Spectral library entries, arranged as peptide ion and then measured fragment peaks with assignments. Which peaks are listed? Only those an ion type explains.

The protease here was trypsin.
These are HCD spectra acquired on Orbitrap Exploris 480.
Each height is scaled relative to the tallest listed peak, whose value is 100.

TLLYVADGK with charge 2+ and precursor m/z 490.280
129.104; 5 = y1-H2O
136.076; 5 = immonium Y
143.119; 3 = int. VA-CO
147.114; 1 = y1
171.114; 2 = int. VA
186.125; 2 = y2-H2O
187.145; 100 = a2
204.136; 16 = y2
215.140; 42 = b2
235.146; 2 = int. YV-CO
249.161; 8 = int. LY-CO
263.142; 3 = int. YV
277.156; 10 = int. LY
286.140; 2 = int. VAD
301.152; 2 = y3-H2O
319.163; 12 = y3
328.224; 4 = b3
334.180; 2 = int. YVA
372.192; 1 = y4-H2O
376.225; 5 = int. LYV
390.200; 21 = y4
449.204; 3 = int. YVAD
652.334; 41 = y6
747.407; 2 = y7-H2O
765.419; 57 = y7
878.498; 2 = y8
Confidence: 0.99

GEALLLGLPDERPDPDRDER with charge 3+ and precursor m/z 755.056
159.077; 12 = a2
175.120; 29 = y1
187.073; 44 = b2
258.110; 96 = b3
288.149; 10 = y4(2+)
304.163; 74 = y2
326.171; 13 = int. LPD
343.200; 25 = a4
371.195; 55 = b4
394.190; 100 = y6(2+)
419.189; 10 = y3
498.230; 10 = int. PDER
575.292; 19 = y4
578.278; 9 = y9(2+)
597.362; 7 = b6
633.791; 13 = y10-H2O(2+)
642.804; 42 = y10(2+)
740.333; 13 = y12-NH3(2+)
748.842; 30 = y12(2+)
749.345; 31 = y12(2+) isotope
769.363; 17 = y6-H2O
770.351; 12 = y6-NH3
787.374; 44 = y6
805.376; 10 = y13(2+)
824.892; 32 = y14-H2O(2+)
825.390; 45 = y14-NH3(2+)
833.899; 96 = y14(2+)
881.435; 36 = y15-H2O(2+)
890.443; 80 = y15(2+)
937.982; 18 = y16-H2O(2+)
946.980; 46 = y16(2+)
980.502; 28 = b18(2+)
980.998; 38 = b18(2+) isotope
1003.517; 10 = y17(2+)
1004.014; 14 = y17(2+) isotope
1039.035; 8 = y18(2+)
1039.532; 12 = y18(2+) isotope
1476.774; 31 = b14
Confidence: 0.99

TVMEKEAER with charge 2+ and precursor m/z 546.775
102.055; 2 = immonium E
104.053; 9 = immonium M
173.129; 82 = a2
175.120; 12 = y1
201.125; 39 = b2
233.096; 5 = int. ME-CO
261.090; 4 = int. ME
308.156; 3 = y5-NH3(2+)
316.672; 6 = y5(2+)
332.165; 5 = b3
372.187; 2 = y6-H2O(2+)
375.200; 8 = y3
381.196; 3 = y6(2+)
446.715; 54 = y7(2+)
461.210; 2 = b4
496.249; 16 = y8(2+)
504.245; 19 = y4
537.763; 3 = p-H2O(2+)
538.258; 3 = p-NH3(2+)
632.338; 39 = y5
743.370; 3 = y6-H2O
744.357; 3 = y6-NH3
761.382; 41 = y6
874.406; 2 = y7-H2O
875.403; 3 = y7-NH3
892.425; 100 = y7
Confidence: 0.99